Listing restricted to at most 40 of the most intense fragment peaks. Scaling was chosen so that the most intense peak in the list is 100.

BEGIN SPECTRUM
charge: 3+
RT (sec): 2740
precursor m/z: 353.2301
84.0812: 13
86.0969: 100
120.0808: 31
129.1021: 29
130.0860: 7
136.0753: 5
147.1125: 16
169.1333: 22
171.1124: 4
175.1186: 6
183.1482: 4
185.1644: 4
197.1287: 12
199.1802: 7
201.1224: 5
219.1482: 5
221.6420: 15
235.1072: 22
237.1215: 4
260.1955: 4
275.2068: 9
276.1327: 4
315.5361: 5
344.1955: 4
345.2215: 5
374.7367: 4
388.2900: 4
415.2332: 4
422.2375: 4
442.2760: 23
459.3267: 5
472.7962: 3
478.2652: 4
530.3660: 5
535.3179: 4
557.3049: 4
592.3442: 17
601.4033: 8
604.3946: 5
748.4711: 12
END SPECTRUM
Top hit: LPVFAAAIKK
Conf.: 0.99
Runners-up: nothing close
Chemical formula: C52H88N12O11 | Theoretical neutral mass: 1056.6696 Da | Explained intensity: 68% | Bonds covered: 8 of 9 | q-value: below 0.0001 | Species: Nasonia vitripennis | Precursor neutral mass: 1056.668 Da
Identified fragments:
84.0812	imm(K-17)
86.0969	imm(L/I)
120.0808	imm(F)
129.1021	y1-18
130.0860	y1-17
147.1125	y1
169.1333	PV-28 internal
183.1482	a2
197.1287	PV internal
275.2068	y2
315.5361	y9^3+
344.1955	PVF internal
374.7367	y7^2+
388.2900	y3
415.2332	PVFA internal
459.3267	y4
472.7962	y9^2+
530.3660	y5
557.3049	PVFAAA internal
601.4033	y6
748.4711	y7

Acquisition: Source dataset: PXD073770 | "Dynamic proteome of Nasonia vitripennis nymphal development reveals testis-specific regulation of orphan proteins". Taxonomy: Nasonia vitripennis. Cleaved with trypsin. The mass spectrometer was Q Exactive HF.